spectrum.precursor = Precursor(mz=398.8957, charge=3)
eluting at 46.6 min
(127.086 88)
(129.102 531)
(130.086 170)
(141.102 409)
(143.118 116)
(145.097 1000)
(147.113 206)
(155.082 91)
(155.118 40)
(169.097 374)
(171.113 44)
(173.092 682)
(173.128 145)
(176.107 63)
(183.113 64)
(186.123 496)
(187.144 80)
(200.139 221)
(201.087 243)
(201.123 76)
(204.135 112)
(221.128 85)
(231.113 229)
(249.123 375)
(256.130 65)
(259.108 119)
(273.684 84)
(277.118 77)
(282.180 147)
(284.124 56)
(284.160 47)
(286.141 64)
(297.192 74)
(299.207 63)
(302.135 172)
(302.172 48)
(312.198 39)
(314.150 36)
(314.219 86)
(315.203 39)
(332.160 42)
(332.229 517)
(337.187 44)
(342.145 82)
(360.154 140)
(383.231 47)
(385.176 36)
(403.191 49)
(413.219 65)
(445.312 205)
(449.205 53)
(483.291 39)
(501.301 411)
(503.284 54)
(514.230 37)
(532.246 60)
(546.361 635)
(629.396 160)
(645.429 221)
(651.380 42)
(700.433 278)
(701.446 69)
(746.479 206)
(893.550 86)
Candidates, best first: {"TAEFTVTLK(cam)K": "moderate"}
Observed mass: 1193.665 Da
Fragment matches:
129.102 y1-H2O+
130.086 y1-NH3+
145.097 a2+
147.113 y1+
155.082 b2-H2O+
173.092 b2+
173.128 internal-TV-CO
183.113 internal-TV-H2O
201.087 internal-AE
201.123 internal-TV
221.128 internal-FT-CO
231.113 internal-FT-H2O
249.123 internal-FT
259.108 internal-EF-H2O
273.684 y4++
277.118 internal-EF
284.124 b3-H2O+
284.160 internal-TVT-H2O
299.207 internal-LK(cam)
302.135 b3+
302.172 internal-TVT
314.219 y2-H2O+
315.203 y2-NH3+
332.229 y2+
445.312 y3+
449.205 b4+
503.284 y8-NH3++
546.361 y4+
645.429 y5+
746.479 y6+
893.550 y7+

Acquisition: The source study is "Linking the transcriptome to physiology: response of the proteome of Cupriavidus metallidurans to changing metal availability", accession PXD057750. The sample material stems from Cupriavidus metallidurans CH34. Digestion was done with trypsin. The instrument was Orbitrap Exploris 480, and the fragmentation method was HCD.